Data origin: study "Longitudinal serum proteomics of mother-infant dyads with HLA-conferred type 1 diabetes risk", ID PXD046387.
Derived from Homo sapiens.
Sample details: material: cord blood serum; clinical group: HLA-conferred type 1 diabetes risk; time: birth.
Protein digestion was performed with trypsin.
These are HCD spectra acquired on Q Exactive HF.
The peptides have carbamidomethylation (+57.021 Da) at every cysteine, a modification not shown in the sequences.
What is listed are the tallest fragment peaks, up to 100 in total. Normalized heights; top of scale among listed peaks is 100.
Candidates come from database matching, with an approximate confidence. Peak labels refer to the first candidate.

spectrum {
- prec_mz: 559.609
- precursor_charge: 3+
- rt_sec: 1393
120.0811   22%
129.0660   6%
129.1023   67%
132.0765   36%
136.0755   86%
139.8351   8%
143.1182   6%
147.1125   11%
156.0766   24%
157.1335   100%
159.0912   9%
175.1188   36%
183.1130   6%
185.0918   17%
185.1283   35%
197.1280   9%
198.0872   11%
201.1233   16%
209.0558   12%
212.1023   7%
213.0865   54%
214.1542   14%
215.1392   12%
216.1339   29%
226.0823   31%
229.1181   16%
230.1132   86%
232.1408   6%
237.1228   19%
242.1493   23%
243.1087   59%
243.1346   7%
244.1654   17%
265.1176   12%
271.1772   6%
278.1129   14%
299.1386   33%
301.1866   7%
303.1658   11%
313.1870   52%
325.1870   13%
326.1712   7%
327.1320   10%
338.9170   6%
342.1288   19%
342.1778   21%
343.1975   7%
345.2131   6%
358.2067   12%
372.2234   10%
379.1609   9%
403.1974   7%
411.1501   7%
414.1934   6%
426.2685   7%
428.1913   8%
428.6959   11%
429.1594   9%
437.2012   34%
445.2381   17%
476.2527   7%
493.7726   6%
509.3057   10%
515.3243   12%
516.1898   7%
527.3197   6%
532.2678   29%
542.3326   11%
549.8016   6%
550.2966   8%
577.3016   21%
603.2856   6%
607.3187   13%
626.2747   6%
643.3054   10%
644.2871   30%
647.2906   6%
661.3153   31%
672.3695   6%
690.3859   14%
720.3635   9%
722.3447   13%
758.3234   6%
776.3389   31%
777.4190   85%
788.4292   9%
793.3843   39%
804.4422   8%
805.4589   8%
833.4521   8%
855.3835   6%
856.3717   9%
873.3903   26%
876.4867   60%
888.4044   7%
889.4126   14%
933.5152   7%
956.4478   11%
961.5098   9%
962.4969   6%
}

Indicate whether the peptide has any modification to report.
None.

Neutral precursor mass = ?
1675.805 Da [(m/z − 1.00728) × 3].

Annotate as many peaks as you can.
[(230.1132, "y2+"), (358.2067, "y3+"), (445.2381, "y4+"), (532.2678, "y5+"), (661.3153, "y6+"), (776.3389, "y7+"), (873.3903, "y8+"), (437.2012, "y8++"), (626.2747, "y11++"), (185.1283, "b2+"), (313.1870, "b3+"), (426.2685, "b4+"), (527.3197, "b5+"), (690.3859, "b6+"), (212.1023, "y2-H2O+"), (213.0865, "y2-NH3+"), (643.3054, "y6-H2O+"), (644.2871, "y6-NH3+"), (758.3234, "y7-H2O+"), (855.3835, "y8-H2O+"), (856.3717, "y8-NH3+"), (428.1913, "y8-H2O++"), (509.3057, "b5-H2O+"), (672.3695, "b6-H2O+"), (157.1335, "a2+"), (303.1658, "internal SSK"), (325.1870, "internal QLT-H2O"), (342.1288, "internal PDE"), (343.1975, "internal QLT"), (379.1609, "internal TYN"), (429.1594, "internal PDES"), (516.1898, "internal PDESS"), (136.0755, "imm. Y")]

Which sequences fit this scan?
AIQLTYNPDESSKPN
Estimated probability: 99%

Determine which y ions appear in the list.
y2, y3, y4, y5, y6, y7, y8 and y11.

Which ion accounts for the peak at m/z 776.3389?
Ion: y7+. m/z: 776.3389. Corresponds to the last 7 residues (DESSKPN), charge 1+.

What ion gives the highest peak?
The ion a2+ gives the peak at m/z 157.1335; it corresponds to the first 2 residues (AI), charge 1+, minus CO.

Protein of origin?
Fibrinogen gamma chain (FGG, P02679), residues 89 to 103.